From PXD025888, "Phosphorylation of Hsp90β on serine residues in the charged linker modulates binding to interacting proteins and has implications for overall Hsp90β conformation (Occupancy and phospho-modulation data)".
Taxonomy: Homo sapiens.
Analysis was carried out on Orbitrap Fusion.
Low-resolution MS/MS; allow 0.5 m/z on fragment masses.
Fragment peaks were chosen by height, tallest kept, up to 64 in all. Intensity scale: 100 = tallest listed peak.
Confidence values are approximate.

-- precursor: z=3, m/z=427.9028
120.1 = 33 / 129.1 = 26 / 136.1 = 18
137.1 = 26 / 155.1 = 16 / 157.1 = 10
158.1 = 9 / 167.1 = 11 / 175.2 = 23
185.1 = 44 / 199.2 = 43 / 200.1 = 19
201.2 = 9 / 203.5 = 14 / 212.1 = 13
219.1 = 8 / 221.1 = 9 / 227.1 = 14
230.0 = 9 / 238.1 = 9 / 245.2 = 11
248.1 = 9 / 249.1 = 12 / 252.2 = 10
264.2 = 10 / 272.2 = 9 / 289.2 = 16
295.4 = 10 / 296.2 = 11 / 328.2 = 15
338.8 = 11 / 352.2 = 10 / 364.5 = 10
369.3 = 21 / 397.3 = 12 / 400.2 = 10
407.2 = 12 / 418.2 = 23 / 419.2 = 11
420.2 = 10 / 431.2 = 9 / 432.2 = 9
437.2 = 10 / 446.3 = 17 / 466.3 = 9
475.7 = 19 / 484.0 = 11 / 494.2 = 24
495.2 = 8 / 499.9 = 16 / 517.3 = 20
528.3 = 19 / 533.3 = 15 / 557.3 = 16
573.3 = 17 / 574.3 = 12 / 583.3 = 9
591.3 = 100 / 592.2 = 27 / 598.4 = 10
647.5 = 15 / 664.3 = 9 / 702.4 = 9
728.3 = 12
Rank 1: LLAQQHPPPDR(+10) (near certain)
Modifications: a heavy SILAC label on R11
Chemical formula: C50[13C]6H90N14[15N]4O16
Bond coverage: 6 of 10
Species: Homo sapiens
Stretches of unproven order: A3-Q5, P9-D10
Fragment ions: y5 at 591.3 | y1 at 185.1 | a2 at 199.2 | y5 iso1 at 592.2 | y4 at 494.2 | y9++ at 528.3 | b2 at 227.1 | y6 at 728.3 | y3 at 397.3 | y5++ at 296.2 | y4 iso1 at 495.2